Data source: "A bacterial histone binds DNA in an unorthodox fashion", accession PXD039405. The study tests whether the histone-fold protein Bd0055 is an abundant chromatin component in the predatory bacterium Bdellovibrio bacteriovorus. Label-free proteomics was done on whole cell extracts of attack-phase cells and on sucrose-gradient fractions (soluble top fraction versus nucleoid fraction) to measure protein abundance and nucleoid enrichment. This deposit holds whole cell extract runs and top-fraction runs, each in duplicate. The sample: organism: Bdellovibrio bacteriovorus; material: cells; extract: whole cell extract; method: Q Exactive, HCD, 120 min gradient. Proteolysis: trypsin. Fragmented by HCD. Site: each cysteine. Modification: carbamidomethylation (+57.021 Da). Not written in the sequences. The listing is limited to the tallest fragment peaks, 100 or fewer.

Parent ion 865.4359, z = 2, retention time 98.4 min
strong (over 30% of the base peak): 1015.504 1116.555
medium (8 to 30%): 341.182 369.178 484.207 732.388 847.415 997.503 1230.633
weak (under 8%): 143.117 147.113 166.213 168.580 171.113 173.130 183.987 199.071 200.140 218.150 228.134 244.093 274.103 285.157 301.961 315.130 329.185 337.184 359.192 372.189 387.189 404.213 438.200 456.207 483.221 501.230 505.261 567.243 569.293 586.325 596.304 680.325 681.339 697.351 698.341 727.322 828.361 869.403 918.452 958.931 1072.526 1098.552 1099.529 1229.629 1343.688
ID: ESGLNITPADNLTDAAK [0.99]
Mods: none | Precursor error: +2.4 ppm | Intensity explained: 78% | Backbone bonds with an ion: 12 of 16 | Organism: Bdellovibrio bacteriovorus | Residues the ladder does not order: E1-G3, N11-L12, D14-A15
Fragment annotation:
| m/z | ion |
|---|---|
| 1015.504 | y10 |
| 1116.555 | y11 |
| 847.415 | y8 |
| 732.388 | y7 |
| 369.178 | b4-H2O |
| 484.207 | b5-NH3 |
| 997.503 | y10-H2O |
| 596.304 | b6-H2O |
| 274.103 | b3 |
| 483.221 | b5-H2O |
| 1343.688 | y13 |
| 359.192 | a4 |
| 228.134 | int(LN) |
| 285.157 | int(GLN) |
| 199.071 | b2-H2O |
| 372.189 | int(SGLN) |
| 505.261 | y5 |
| 501.230 | b5 |
| 1229.629 | y12 |
| 918.452 | y9 |
| 200.140 | y2-H2O |
| 697.351 | b7-H2O |
| 1099.529 | y11-NH3 |
| 404.213 | y4 |
| 698.341 | b7-NH3 |
| 147.113 | y1 |
| 218.150 | y2 |
| 171.113 | int(GL) |
| 387.189 | b4 |
| 143.117 | int(GL-CO) |